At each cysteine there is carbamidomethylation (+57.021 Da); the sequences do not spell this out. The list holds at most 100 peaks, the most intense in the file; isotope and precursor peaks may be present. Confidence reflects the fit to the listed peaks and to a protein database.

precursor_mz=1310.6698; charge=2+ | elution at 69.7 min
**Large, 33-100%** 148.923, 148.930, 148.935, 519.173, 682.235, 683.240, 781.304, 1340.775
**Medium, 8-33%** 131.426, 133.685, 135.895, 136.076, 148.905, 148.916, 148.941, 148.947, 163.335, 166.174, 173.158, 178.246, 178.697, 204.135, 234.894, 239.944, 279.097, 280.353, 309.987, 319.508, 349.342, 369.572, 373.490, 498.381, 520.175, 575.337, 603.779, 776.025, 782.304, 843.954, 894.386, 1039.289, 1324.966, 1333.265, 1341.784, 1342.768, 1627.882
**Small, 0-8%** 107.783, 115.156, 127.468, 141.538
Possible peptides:
  (-17.03)-QEYDYVLVDTAPVGLVTDTLQIGK	90%
Modified residues: cyclisation to pyroglutamate on the N-terminus | Molecular formula: C119H186N26O40 | Error: -2.6 ppm | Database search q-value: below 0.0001 | Residues whose order the peaks leave open: Q1-D4, D9-A11, P12-I22, G23-K24
Matched peaks: y2 at 204.135; y13 at 1340.775; y16 at 1627.882; b4 at 519.173; b5 at 682.235; b6 at 781.304; b7 at 894.386; Imm-Y at 136.076; b4 13C at 520.175; b5 13C at 683.240; b6 13C at 782.304; y13 13C at 1341.784

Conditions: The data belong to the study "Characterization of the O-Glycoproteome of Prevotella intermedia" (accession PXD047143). The origin of the sample is Prevotella intermedia ATCC 25611 = DSM 20706. Conditions of this sample: strain: ATCC 25611. Proteins were subjected to digestion with trypsin. Instrument used: Orbitrap Fusion Lumos.